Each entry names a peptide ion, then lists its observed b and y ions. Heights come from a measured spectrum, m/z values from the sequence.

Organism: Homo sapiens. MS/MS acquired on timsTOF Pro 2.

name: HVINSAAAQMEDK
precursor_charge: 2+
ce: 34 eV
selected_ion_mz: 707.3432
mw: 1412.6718
Product m/z  INTENSITY    annotation
350.2187     60           b_3
693.3679     66           b_7
764.4050     30           b_8
792.3557     100          y_7
863.3928     77           y_8
950.4247     60           y_9
1177.5518    85           y_11
1276.6201    51           y_12

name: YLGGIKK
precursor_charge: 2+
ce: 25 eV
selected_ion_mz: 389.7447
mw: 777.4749
Product m/z  INTENSITY    annotation
275.2078     76           y_2
277.1547     46           b_2
388.2918     71           y_3
391.1976     46           b_4
502.3347     100          y_5
504.2816     40           b_5
632.3766     47           b_6

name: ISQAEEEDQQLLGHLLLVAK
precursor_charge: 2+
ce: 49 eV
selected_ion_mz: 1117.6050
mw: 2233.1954
Product m/z  INTENSITY    annotation
317.2183     83           y_3
400.2191     82           b_4
430.3024     62           y_4
656.4705     34           y_6
658.3043     100          b_6
793.5294     71           y_7
850.5509     88           y_8
1030.4324    13           b_9
1158.4910    54           b_10

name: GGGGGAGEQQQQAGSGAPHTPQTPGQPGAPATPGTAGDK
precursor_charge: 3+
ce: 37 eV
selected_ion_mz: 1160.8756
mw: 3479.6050
Product m/z  INTENSITY    annotation
357.1517     60           b_6
645.3203     31           y_7
914.4578     58           y_10
927.3915     14           b_11
1107.4995    69           b_25 2+
1178.0698    100          y_26 2+
1183.5087    53           b_14
1284.0845    58           b_29 2+

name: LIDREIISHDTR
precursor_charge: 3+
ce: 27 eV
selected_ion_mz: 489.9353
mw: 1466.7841
Product m/z  INTENSITY    annotation
276.1666     34           y_2
308.1459     22           y_5 2+
314.1767     14           b_5 2+
364.6879     15           y_6 2+
391.1936     13           y_3
498.3035     18           b_4
528.2525     23           y_4
596.8196     19           b_10 2+
615.2845     77           y_5
621.3153     61           y_10 2+
627.3461     55           b_5
677.8573     67           y_11 2+
728.3686     18           y_6
740.4301     100          b_6
841.4526     8            y_7
853.5142     16           b_7
940.5462     8            b_8
970.4952     16           y_8

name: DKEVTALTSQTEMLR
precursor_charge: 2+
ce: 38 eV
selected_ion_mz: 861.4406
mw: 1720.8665
Product m/z  INTENSITY    annotation
288.2030     64           y_2
373.1718     28           b_3
419.2435     55           y_3
472.2402     82           b_4
548.2861     50           y_4
573.2878     100          b_5
644.3250     84           b_6
649.3338     47           y_5
757.4091     58           b_7
777.3923     46           y_6
858.4567     89           b_8
864.4244     80           y_7
945.4888     11           b_9
965.4720     64           y_8
1073.5474    59           b_10
1078.5562    11           y_9
1149.5933    47           y_10
1174.5950    43           b_11
1250.6409    32           y_11
1303.6376    16           b_12
1349.7094    28           y_12

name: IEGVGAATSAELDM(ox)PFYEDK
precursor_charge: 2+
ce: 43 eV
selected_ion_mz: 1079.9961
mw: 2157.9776
Product m/z  INTENSITY    annotation
262.1397     81           y_2
300.1554     54           b_3
391.1823     78           y_3
527.2824     60           b_6
598.3195     100          b_7
699.3672     65           b_8
786.3992     38           b_9
798.3668     84           y_6
857.4363     31           b_10
945.4022     24           y_7
986.4789     57           b_11
1099.5630    79           b_12
1173.5133    62           y_9
1302.5558    38           y_10
1561.6726    30           y_13

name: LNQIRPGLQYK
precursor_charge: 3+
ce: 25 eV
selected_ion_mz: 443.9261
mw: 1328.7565
Product m/z  INTENSITY    annotation
228.1343     46           b_2
310.1761     33           y_2
353.2001     40           y_6 2+
356.1928     31           b_3
431.2507     14           y_7 2+
438.2347     29           y_3
487.7927     54           y_8 2+
551.8220     73           y_9 2+
592.3328     37           b_10 2+
608.3402     17           y_5
608.8435     100          y_10 2+
705.3930     29           y_6
722.4308     18           b_6
779.4523     36           b_7
974.5782     6            y_8

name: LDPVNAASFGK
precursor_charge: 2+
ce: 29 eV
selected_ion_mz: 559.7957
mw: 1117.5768
Product m/z  INTENSITY    annotation
204.1343     35           y_2
326.1711     8            b_3
351.2027     49           y_3
425.2395     53           b_4
438.2347     27           y_4
509.2718     37           y_5
539.2824     47           b_5
580.3090     51           y_6
610.3195     17           b_6
694.3519     96           y_7
793.4203     72           y_8
890.4730     100          y_9
1005.5000    33           y_10

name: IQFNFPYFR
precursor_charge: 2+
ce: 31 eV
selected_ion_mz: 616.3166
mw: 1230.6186
Product m/z  INTENSITY    annotation
242.1499     44           b_2
389.2183     34           b_3
485.2507     16           y_3
503.2613     31           b_4
582.3035     51           y_4
650.3297     20           b_5
729.3719     54           y_5
843.4148     100          y_6
990.4832     78           y_7
1118.5417    24           y_8

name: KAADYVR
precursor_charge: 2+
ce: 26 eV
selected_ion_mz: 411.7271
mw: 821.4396
Product m/z  INTENSITY    annotation
386.2034     12           b_4
437.2507     21           y_3
549.2667     28           b_5
552.2776     22           y_4
623.3148     99           y_5
648.3351     3            b_6
694.3519     100          y_6

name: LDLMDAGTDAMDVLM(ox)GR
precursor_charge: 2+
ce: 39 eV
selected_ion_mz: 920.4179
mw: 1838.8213
Product m/z  INTENSITY    annotation
342.2024     37           b_3
473.2428     67           b_4
588.2698     87           b_5
659.3069     79           b_6
706.3552     63           y_6
716.3284     14           b_7
817.3760     53           b_8
837.3958     17           y_7
932.4030     31           b_9
1003.4401    34           b_10
1023.4598    40           y_9
1124.5074    34           y_10
1134.4806    90           b_11
1181.5289    71           y_11
1249.5076    87           b_12
1252.5660    33           y_12
1367.5930    100          y_13

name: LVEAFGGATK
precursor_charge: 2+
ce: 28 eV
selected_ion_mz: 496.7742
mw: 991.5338
Product m/z  INTENSITY    annotation
248.1605     98           y_2
319.1976     33           y_3
376.2191     29           y_4
433.2405     49           y_5
580.3090     50           y_6
651.3461     71           y_7
780.3887     100          y_8
846.4356     76           b_9
879.4570     62           y_9